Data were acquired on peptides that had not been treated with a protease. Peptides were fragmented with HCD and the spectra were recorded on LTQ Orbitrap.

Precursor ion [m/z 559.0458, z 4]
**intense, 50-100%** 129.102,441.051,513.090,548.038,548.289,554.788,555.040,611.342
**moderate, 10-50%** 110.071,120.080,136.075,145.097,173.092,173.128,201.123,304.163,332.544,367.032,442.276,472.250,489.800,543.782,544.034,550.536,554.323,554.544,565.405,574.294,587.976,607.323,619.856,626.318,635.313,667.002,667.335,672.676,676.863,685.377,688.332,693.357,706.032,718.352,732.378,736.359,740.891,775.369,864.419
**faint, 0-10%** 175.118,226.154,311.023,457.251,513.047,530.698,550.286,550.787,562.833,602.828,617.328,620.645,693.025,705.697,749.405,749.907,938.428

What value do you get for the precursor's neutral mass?
M = (m/z − 1.00728) × 4 = 2232.154 Da.

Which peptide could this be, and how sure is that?
TVRDYTQMNELQRRLGPR
Confidence: 99%

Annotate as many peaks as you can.
imm Y (136.075) | a2 (173.128) | y1 (175.118) | b2 (201.123) | y8^3 (332.544) | y4 (442.276) | y11^3 (457.251) | b4 (472.250) | y8-NH3^2 (489.800) | y9-NH3^2 (554.323) | parent-H2O^4 (554.544) | parent-NH3^4 (554.788) | parent-NH3^4 iso1 (555.040) | y9^2 (562.833) | y14^3 (587.976) | a5 (607.323) | y10-NH3^2 (611.342) | y10^2 (619.856) | y15^3 (626.318) | b5 (635.313) | y11-NH3^2 (676.863) | y11^2 (685.377) | b6-H2O (718.352) | b6 (736.359) | y12-NH3^2 (740.891) | y12^2 (749.405) | y12^2 iso1 (749.907) | b7 (864.419)

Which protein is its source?
Glutathione peroxidase 1 (GPX1, P07203), residues 52 to 69.